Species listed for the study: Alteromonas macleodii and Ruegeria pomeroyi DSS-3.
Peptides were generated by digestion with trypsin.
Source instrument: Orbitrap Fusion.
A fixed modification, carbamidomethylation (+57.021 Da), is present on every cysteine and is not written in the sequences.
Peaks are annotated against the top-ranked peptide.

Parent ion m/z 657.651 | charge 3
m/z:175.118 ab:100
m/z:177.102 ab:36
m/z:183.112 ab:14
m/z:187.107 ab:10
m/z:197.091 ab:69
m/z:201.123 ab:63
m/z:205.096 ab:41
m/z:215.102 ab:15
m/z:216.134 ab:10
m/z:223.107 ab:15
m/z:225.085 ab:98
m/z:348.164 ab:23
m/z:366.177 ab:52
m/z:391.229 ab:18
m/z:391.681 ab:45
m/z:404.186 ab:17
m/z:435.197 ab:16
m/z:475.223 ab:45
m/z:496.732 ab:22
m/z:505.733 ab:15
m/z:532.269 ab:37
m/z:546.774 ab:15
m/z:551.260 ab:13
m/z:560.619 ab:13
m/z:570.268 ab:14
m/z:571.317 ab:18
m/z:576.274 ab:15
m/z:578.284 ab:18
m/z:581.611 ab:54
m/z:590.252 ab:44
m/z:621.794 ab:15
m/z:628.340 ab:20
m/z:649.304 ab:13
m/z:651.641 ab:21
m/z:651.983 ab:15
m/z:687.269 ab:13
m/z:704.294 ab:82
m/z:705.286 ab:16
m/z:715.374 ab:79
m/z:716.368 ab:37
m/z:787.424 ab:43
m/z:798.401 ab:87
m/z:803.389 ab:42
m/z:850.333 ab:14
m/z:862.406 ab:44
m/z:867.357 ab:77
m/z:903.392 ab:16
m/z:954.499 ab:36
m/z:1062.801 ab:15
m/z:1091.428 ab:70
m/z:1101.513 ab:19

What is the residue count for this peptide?
18 residues.

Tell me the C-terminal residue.
Arginine, written R.

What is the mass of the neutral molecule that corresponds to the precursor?
(m/z − 1.00728) × 3 = 1969.931 Da.

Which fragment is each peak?
y1 +R: 175.118
y5: 571.317
y6 +G: 628.340
y7 +S: 715.374
y8 +M[Oxidation]: 862.406
y11^2 +HGV: 578.284
y12^2 +S: 621.794
y15^2 +SYI: 803.389
y16^3 +H: 581.611
b3 +EVH: 366.177
b9^2: 505.733
y10-CH4SO: 954.499
b3-H2O: 348.164
b4-H2O: 435.197
b9-H2O^2: 496.732
a2: 201.123
precursor-H2O^3: 651.641
precursor-NH3^3: 651.983

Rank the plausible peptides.
EVHSYISHGVM[Oxidation]SGPAVER
Conf.: 99%